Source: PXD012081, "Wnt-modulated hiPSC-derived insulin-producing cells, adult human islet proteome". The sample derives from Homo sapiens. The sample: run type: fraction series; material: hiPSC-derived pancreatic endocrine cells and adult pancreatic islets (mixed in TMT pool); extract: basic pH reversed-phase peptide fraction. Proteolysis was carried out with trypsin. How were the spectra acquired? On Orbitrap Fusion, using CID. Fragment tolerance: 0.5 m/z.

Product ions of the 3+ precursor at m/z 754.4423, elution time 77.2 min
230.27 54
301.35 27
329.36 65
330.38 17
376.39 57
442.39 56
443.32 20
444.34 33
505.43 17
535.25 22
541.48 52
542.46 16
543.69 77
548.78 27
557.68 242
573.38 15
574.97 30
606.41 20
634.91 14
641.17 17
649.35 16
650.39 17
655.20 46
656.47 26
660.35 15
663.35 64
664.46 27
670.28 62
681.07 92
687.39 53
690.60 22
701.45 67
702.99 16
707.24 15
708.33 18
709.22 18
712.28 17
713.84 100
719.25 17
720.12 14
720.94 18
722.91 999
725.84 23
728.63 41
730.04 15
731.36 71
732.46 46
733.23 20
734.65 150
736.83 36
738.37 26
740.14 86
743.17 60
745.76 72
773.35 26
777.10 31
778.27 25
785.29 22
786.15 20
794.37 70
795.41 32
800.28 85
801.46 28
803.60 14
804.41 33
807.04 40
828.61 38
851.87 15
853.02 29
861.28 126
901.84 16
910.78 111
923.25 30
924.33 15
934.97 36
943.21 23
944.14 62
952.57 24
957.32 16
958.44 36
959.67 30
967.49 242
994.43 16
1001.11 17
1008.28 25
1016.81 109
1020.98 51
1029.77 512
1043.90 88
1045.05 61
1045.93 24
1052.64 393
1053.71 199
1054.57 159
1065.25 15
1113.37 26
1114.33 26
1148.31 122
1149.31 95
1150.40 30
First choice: (+229.16)-VLVNTK(+229.16)PQEMGTEK(+229.16)
Est. probability: 0.99
Could also be: none close
Mods: a TMT 6/10/11-plex tag on the N-terminus, a TMT 6/10/11-plex tag on K6 and a TMT 6/10/11-plex tag on K14
Formula: C91[13C]12H176N21[15N]3O29S
Precursor error: -0.8 ppm
Cleavages seen: 8 of 13
Species: Homo sapiens
Neutral mass: 2260.305 Da
Order not fixed by the main ion series: N4-K6, P7-E9, T12-E13
Fragment annotation:
- 376.39: y1
- 442.39: b2
- 443.32: b2 isotope
- 541.48: b3
- 542.46: b3 isotope
- 557.68: b6++
- 606.41: y3
- 663.35: y4
- 664.46: y4 isotope
- 734.65: b9++
- 794.37: y5
- 795.41: y5 isotope
- 800.28: b10++
- 828.61: b11++
- 861.28: y11++
- 910.78: y12++
- 967.49: y13++
- 1148.31: y8
- 1149.31: y8 isotope